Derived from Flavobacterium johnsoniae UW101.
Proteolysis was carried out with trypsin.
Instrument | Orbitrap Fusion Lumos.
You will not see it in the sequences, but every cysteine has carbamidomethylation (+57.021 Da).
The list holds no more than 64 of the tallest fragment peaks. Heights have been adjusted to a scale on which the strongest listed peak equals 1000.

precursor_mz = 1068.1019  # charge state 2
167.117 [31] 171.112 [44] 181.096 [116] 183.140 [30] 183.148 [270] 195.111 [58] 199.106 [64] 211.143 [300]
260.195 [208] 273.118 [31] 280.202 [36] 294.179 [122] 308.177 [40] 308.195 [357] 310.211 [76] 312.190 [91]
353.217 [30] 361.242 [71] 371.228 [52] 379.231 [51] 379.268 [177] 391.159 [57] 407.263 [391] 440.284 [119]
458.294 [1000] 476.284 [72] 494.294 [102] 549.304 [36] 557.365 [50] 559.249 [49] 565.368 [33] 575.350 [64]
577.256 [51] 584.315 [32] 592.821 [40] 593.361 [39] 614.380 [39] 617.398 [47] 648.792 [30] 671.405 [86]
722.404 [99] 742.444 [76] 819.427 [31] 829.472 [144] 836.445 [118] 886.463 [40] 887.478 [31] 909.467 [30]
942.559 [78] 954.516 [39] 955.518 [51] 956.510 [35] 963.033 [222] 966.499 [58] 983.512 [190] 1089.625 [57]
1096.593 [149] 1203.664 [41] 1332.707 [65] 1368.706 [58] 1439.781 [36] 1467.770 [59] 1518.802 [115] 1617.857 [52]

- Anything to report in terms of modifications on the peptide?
  No modifications to list.

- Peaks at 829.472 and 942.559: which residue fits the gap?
  A residue mass of 113.084, that of leucine or isoleucine (L/I), matches the observed gap of 113.087.

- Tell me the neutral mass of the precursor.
  2134.189 Da, from (m/z − 1.00728) × 2.

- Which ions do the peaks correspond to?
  {"260.195": "y(2) +LK", "361.242": "y(3) +T", "458.294": "y(4) +P", "557.365": "y(5) +V", "614.380": "y(6) +G", "671.405": "y(7) +G", "742.444": "y(8) +A", "829.472": "y(9) +S", "942.559": "y(10) +I", "1089.625": "y(11) +F", "1203.664": "y(12) +N", "1332.707": "y(13) +E", "1518.802": "y(15) +SV", "963.033": "y(19)²⁺", "211.143": "b(2) +PL", "308.195": "b(3) +P", "617.398": "b(6) +PLV", "440.284": "y(4)-H2O", "954.516": "y(19)-NH3²⁺", "183.148": "a(2)", "280.202": "a(3)", "167.117": "internal PP-CO", "171.112": "internal PT-CO", "181.096": "internal PT-H2O", "195.111": "internal PP", "199.106": "internal PT", "273.118": "internal SAGG", "294.179": "internal PTL-H2O", "310.211": "internal PLV", "312.190": "internal PTL", "391.159": "internal ENF", "407.263": "internal PPLV", "494.294": "internal PPLVS", "593.361": "internal PPLVSV"}

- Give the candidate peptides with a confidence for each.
  PLPPLVSVENFISAGGVPTLK, probability 99%

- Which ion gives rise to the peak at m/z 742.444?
  At m/z 742.444: y(8), corresponding to the last 8 residues (AGGVPTLK), charge 1+.

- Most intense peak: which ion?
  The annotation at m/z 458.294 is y(4), which stands for the last 4 residues (PTLK), charge 1+.

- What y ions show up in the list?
  y2, y3, y4, y5, y6, y7, y8, y9, y10, y11, y12, y13, y15 and y19.

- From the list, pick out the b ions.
  b2, b3 and b6.